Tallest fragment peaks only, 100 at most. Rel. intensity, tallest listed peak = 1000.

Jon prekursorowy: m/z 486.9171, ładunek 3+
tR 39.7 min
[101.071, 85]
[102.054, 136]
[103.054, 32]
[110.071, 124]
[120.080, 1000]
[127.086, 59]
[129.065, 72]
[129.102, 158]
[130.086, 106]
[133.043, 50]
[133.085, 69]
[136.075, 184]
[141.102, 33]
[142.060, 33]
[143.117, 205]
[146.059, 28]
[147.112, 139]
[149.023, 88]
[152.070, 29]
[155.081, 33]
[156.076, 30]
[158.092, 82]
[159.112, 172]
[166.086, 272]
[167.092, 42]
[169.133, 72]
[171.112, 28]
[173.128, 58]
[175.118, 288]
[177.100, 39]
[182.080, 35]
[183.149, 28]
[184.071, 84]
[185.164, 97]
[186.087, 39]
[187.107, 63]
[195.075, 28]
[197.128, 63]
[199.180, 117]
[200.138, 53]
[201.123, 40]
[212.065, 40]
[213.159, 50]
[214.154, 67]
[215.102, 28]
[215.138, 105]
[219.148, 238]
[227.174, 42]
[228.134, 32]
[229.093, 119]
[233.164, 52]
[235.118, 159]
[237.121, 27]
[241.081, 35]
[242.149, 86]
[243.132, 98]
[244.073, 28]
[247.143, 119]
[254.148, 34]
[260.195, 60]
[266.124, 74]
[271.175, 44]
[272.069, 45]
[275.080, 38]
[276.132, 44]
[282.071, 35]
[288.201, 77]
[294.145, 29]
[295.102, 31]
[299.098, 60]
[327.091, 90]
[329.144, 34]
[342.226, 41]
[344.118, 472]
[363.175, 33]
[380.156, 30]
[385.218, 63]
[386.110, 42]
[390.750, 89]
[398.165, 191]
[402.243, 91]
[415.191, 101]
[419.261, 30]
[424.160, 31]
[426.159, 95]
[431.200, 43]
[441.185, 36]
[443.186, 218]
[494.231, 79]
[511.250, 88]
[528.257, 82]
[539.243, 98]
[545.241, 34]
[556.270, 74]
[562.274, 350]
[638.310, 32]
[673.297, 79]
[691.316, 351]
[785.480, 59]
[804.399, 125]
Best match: [Carbamidomethyl]-GNDVLVIEC[Carbamidomethyl]NLR (prob. 0.70)
Neutral mass: 1457.729 Da
Fragment ions: b3 = 344.118, y5 = 691.316, y4 = 562.274, y1 = 175.118, b4 = 443.186, immonium E = 102.054, y6 = 804.399, b2 = 229.093, a4 = 415.191, b5-NH3 = 539.243, b4-NH3 = 426.159, y3 = 402.243, b3-NH3 = 327.091, y1-NH3 = 158.092, y2 = 288.201, b5 = 556.270, y3-NH3 = 385.218, immonium C(cam) = 133.043, y2-NH3 = 271.175, b2-NH3 = 212.065, internal-NDV = 329.144, b6-NH3 = 638.310

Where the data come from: enzyme=trypsin. Fragmentation | HCD.